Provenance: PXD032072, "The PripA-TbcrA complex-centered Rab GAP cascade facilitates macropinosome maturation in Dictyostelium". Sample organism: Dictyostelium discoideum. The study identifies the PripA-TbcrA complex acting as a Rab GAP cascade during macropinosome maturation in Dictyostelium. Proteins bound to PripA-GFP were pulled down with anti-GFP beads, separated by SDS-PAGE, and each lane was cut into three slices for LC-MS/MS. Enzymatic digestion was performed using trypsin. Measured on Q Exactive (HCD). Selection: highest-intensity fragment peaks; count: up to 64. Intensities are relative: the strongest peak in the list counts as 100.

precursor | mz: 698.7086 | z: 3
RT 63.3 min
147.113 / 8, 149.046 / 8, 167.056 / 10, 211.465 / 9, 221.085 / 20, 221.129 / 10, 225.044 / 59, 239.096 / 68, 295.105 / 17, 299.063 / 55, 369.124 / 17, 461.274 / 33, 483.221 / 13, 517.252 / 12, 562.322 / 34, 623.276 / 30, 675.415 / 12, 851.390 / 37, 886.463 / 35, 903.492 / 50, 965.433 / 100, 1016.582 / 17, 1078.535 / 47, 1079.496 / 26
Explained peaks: b9 (965.433) | y8 (903.492) | b10 (1078.535) | b8 (851.390) | y8-NH3 (886.463) | y5 (562.322) | y4 (461.274) | b6 (623.276) | y9 (1016.582) | b9++ (483.221) | y6 (675.415) | y1 (147.113)
Top hit: VVHGDDLDNLLNNLTSQVK - probable
PTMs: none; Formula: C89H148N26O32; Theoretical neutral mass: 2093.0753 Da; Precursor error: +13.7 ppm; Bond coverage: 9 of 18; Organism: Dictyostelium discoideum; Measured neutral mass: 2093.104 Da